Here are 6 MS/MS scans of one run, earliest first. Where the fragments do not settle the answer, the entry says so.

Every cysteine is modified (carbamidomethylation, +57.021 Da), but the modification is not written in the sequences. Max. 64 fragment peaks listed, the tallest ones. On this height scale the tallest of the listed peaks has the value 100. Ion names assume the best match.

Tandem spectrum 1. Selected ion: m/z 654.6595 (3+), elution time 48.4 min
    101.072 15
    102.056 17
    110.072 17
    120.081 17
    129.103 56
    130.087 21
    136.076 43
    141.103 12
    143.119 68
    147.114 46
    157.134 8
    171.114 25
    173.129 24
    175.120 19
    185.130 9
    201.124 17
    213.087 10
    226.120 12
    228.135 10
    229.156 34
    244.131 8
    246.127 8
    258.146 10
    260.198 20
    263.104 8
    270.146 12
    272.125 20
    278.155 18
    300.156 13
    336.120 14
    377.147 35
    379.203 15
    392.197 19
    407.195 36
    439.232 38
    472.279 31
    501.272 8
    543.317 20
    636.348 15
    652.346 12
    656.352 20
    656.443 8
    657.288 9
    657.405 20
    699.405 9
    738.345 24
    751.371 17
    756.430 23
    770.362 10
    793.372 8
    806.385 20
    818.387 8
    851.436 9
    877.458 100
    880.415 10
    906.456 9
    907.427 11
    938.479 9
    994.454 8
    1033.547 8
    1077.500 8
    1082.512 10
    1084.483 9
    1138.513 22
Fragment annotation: y1 = 147.114 | y2 = 260.198 | y4 = 472.279 | y5 = 543.317 | y7 = 699.405 | y8 = 756.430 | b8 = 806.385 | b11 = 1077.500 | y1-H2O = 129.103 | y1-NH3 = 130.087 | Q immonium = 101.072 | E immonium = 102.056 | Y immonium = 136.076
Candidate sequences:
1) KYGQSAGNVGDEGGVAPDIK, 0.90
Share of listed intensity explained: 27%; Bond coverage: 8 of 19; Source protein: Enolase 1 (ENO1, P30575); Residues: 202-221; Species: Candida albicans
Probably mixed in: GIGSNEDGSITMK (2+), giving b2 = 171.114 | b3 = 228.135 | y2 = 278.155 | y3 = 379.203 | y7 = 751.371 | y8 = 880.415 | y9 = 994.454 | y11 = 1138.513

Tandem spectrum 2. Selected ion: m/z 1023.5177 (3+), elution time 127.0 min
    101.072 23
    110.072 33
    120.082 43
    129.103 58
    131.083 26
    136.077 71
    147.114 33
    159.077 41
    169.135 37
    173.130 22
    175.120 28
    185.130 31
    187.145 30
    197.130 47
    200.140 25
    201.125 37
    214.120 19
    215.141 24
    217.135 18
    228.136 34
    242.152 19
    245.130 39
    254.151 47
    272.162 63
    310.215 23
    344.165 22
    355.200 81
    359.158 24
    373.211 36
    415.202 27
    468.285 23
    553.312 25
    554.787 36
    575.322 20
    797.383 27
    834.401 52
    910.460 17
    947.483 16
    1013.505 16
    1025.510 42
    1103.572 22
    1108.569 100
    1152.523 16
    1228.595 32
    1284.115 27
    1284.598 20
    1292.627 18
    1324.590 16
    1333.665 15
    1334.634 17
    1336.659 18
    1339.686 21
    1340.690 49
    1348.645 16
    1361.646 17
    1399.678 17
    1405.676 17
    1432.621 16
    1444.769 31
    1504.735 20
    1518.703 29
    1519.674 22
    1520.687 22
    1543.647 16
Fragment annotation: y1 = 147.114 | y4 = 553.312 | y6 = 797.383 | y7 = 910.460 | y9 = 1108.569 | y9 2+ = 554.787 | b2 = 159.077 | b3 = 272.162 | b4 = 373.211 | y1-H2O = 129.103 | b3-H2O = 254.151 | b4-H2O = 355.200 | b5-H2O = 468.285 | a2 = 131.083 | Q immonium = 101.072 | H immonium = 110.072 | F immonium = 120.082 | Y immonium = 136.077
Candidate sequences:
1) SALTIQLIQSHFVDEYDPTIEDSYRK, 0.90
Share of listed intensity explained: 41%; Bond coverage: 8 of 25; Source protein: Ras-like protein 1 (RAS1, Q59XU5); Residues: 18-43; Species: Candida albicans

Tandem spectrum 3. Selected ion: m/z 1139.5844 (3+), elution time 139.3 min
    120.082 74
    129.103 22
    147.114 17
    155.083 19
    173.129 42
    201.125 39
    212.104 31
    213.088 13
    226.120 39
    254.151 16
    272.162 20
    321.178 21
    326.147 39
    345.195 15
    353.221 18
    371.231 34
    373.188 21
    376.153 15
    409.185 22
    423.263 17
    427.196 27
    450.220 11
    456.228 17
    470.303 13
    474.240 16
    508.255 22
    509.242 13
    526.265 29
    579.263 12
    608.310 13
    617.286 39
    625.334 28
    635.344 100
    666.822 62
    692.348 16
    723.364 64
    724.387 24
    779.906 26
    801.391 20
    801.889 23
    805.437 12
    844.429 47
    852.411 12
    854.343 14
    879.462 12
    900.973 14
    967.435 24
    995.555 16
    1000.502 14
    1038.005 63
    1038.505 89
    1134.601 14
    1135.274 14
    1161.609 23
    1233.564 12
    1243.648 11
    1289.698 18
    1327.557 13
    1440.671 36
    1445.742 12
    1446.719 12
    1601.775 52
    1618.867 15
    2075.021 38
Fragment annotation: y1 = 147.114 | y3 = 423.263 | y5 = 635.344 | y10 = 1243.648 | y13 = 1601.775 | y13 2+ = 801.391 | y18 = 2075.021 | y18 2+ = 1038.005 | b2 = 201.125 | y1-H2O = 129.103 | a2 = 173.129 | int PGA = 226.120 | int VPG = 254.151 | int VTA = 272.162 | int PNN = 326.147 | int VVTA = 371.231 | int PGAF = 373.188 | int PDY = 376.153 | int PNNT = 427.196 | int PGAFT = 474.240 | int EQHI = 508.255 | int PNNTV = 526.265 | int PNNTVV = 625.334 | F immonium = 120.082 | y13 2+ isotope = 801.889 | y18 2+ isotope = 1038.505
Candidate sequences:
1) SLFPNNTVVVTAVPGAFTPTCTEQHIPDYLK, 0.60
2) something else, 0.40

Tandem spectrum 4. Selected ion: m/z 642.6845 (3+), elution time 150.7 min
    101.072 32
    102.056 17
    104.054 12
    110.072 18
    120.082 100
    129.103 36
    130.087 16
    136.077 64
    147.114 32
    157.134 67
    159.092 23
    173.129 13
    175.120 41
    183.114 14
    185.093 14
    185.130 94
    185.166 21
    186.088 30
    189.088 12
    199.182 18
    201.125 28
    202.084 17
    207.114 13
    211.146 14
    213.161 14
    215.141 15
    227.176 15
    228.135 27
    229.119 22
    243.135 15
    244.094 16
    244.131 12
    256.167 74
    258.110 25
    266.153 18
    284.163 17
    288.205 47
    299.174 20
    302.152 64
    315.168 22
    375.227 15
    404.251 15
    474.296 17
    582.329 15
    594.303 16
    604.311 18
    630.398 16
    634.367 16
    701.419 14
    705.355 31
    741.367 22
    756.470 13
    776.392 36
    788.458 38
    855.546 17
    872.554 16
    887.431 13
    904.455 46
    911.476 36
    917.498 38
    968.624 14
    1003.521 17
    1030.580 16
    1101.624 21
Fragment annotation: y1 = 175.120 | y2 = 288.205 | y5 = 604.311 | y6 = 705.355 | y7 = 776.392 | y8 = 904.455 | y9 = 1003.521 | b2 = 229.119 | y8-NH3 = 887.431 | a2 = 201.125 | Q immonium = 101.072
Candidate sequences:
1) LDPSVIGQLVQATSNDIR, 0.90
Share of listed intensity explained: 20%; Bond coverage: 8 of 17; Source protein: Replication factor C subunit 1 (RFC1, A0A1D8PHI0); Residues: 537-554; Species: Candida albicans
Probably mixed in: IAALESAGVVVEK (2+), giving y1 = 147.114 | b2 = 185.130 | b3 = 256.167 | y3 = 375.227 | y4 = 474.296 | y7 = 701.419 | y8 = 788.458 | y9 = 917.498 | y10 = 1030.580 | y11 = 1101.624

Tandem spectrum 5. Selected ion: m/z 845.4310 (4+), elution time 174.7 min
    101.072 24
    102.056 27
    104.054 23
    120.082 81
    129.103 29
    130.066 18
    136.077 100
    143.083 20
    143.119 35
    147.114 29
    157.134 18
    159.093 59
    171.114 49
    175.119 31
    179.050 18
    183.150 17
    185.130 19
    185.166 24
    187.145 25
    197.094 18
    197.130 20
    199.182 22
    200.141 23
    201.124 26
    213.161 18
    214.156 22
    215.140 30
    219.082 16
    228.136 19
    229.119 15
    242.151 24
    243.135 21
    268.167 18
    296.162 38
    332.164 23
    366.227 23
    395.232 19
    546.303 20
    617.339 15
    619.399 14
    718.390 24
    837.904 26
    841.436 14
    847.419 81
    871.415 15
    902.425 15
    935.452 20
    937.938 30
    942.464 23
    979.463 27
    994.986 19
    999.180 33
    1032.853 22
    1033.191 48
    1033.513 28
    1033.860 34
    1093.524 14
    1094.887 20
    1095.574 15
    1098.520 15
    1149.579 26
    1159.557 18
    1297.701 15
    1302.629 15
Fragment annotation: y1 = 175.119 | y6 = 546.303 | y7 = 617.339 | y8 = 718.390 | b2 = 219.082 | b3 = 332.164 | Q immonium = 101.072 | E immonium = 102.056 | M immonium = 104.054 | W immonium = 159.093
Candidate sequences:
1) SMIWNSDLVETLELQNLLTCATQTAASAAAR, 0.60
2) something else, 0.40

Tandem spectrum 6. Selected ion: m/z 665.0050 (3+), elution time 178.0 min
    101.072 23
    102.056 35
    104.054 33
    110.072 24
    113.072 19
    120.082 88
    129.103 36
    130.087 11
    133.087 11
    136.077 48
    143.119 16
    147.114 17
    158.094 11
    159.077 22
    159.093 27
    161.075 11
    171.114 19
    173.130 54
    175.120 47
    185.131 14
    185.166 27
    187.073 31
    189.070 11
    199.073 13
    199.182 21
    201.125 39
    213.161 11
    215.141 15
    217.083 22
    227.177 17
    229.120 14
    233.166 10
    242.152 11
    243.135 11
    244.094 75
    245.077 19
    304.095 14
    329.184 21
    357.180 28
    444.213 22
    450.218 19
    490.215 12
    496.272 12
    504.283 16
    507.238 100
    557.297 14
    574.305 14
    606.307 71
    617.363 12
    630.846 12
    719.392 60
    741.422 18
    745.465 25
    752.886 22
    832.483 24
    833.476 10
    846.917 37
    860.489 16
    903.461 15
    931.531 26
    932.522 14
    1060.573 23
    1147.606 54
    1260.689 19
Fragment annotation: y1 = 175.120 | y4 = 450.218 | y5 = 507.238 | y6 = 606.307 | y7 = 719.392 | y8 = 832.483 | b2 = 187.073 | b3 = 244.094 | b4 = 357.180 | b5 = 444.213 | y1-NH3 = 158.094 | y5-NH3 = 490.215 | a2 = 159.077 | a4 = 329.184 | int GL-CO = 143.119 | int GM-CO = 161.075 | int GL = 171.114 | int LS-CO = 173.130 | int VI-CO = 185.166 | int GM = 189.070 | int SE-H2O = 199.073 | int IL-CO = 199.182 | int LS = 201.125 | int VI = 213.161 | int SE = 217.083 | int IL = 227.177 | int EV = 229.120 | int AGL = 242.152 | E immonium = 102.056 | M immonium = 104.054
Candidate sequences:
1) DAGLSTSDVSEVILVGGMSR, 0.99
Share of listed intensity explained: 55%; Bond coverage: 10 of 19; Source protein: Heat shock protein SSC1, mitochondrial (SSC1, P83784); Residues: 350-369; Species: Candida albicans

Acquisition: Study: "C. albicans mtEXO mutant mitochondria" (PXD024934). The sample was sourced from Candida albicans. The digestion used trypsin. Instrument: LTQ Orbitrap Elite (fragmentation by HCD).